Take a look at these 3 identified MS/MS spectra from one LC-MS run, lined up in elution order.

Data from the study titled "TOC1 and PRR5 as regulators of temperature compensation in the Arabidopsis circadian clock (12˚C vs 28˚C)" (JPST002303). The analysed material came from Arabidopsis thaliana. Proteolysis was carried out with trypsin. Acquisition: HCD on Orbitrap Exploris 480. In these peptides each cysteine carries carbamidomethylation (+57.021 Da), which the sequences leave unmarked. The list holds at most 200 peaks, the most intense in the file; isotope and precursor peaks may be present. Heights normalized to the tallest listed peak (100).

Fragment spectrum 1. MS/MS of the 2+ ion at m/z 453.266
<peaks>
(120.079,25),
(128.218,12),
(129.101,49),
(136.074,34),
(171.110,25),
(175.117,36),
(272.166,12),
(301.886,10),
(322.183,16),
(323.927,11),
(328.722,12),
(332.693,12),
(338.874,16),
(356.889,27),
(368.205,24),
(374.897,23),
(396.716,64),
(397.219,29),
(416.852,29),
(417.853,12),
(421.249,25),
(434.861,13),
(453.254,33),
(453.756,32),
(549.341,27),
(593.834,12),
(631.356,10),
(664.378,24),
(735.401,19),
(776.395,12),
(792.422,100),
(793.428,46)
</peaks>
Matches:
1. IGADKVFR: 99%
Monoisotopic mass: 904.5131 Da; Source protein: Proteasome subunit alpha type-2-A (PAB1, O23708); Residues: 213-220
Matched peaks:
| m/z | ion |
|---|---|
| 120.079 | immonium F |
| 171.110 | b2 |
| 175.117 | y1 |
| 322.183 | y2 |
| 368.205 | y6²⁺ |
| 396.716 | y7²⁺ |
| 397.219 | y7²⁺+i |
| 421.249 | y3 |
| 453.254 | precursor²⁺ |
| 453.756 | precursor²⁺+i |
| 549.341 | y4 |
| 735.401 | y6 |
| 792.422 | y7 |
| 793.428 | y7+i |

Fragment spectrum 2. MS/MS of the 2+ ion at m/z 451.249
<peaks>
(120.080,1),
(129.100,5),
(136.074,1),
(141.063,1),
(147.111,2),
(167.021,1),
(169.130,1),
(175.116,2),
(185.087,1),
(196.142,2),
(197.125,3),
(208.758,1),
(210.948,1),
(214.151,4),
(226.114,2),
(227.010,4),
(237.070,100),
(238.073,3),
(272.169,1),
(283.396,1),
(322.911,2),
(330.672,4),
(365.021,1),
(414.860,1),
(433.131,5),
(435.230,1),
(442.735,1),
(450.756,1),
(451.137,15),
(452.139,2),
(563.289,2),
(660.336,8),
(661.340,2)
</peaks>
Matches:
1. QLPQYPR: 99%
Monoisotopic mass: 900.4818 Da
Matched peaks:
| m/z | ion |
|---|---|
| 136.074 | immonium Y |
| 175.116 | y1 |
| 214.151 | a2 |
| 272.169 | y2 |
| 330.672 | y5²⁺ |
| 435.230 | y3 |
| 442.735 | precursor-NH3²⁺ |
| 563.289 | y4 |
| 660.336 | y5 |
| 661.340 | y5+i |

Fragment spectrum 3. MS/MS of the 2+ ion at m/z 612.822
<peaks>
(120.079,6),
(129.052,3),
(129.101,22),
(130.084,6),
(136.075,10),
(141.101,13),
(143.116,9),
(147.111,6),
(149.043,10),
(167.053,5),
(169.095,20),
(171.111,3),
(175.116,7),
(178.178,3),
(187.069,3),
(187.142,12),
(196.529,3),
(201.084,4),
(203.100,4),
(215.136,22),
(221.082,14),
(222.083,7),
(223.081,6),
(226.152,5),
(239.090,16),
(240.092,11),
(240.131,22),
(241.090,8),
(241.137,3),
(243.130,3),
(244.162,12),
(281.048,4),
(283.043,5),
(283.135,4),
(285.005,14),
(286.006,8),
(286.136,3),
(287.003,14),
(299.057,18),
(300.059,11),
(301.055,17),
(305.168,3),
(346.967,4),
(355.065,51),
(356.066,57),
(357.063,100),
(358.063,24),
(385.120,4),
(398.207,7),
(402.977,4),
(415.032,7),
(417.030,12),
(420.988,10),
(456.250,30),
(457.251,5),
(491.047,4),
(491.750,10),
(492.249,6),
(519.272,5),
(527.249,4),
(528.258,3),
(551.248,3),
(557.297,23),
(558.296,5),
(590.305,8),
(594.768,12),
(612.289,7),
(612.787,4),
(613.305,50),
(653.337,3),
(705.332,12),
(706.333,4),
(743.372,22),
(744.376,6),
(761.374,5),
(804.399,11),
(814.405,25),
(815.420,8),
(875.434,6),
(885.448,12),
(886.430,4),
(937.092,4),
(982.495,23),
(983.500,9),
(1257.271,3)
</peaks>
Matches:
1. EIPAAWTPPSR: 99%
Monoisotopic mass: 1223.6299 Da
Matched peaks:
| m/z | ion |
|---|---|
| 175.116 | y1 |
| 215.136 | a2 |
| 240.131 | int PAA |
| 241.137 | int PAA+i |
| 243.130 | b2 |
| 456.250 | y4 |
| 457.251 | y4+i |
| 491.750 | y9²⁺ |
| 492.249 | y9²⁺+i |
| 527.249 | int PAAWT |
| 557.297 | y5 |
| 558.296 | y5+i |
| 743.372 | y6 |
| 744.376 | y6+i |
| 814.405 | y7 |
| 885.448 | y8 |
| 982.495 | y9 |
| 983.500 | y9+i |
Probable second peptide in the scan: TLKGETTTEAVDAATAEK (3+), giving y1 147.111, y5 519.272, y6 590.305, y7 705.332, y8 804.399, y9 875.434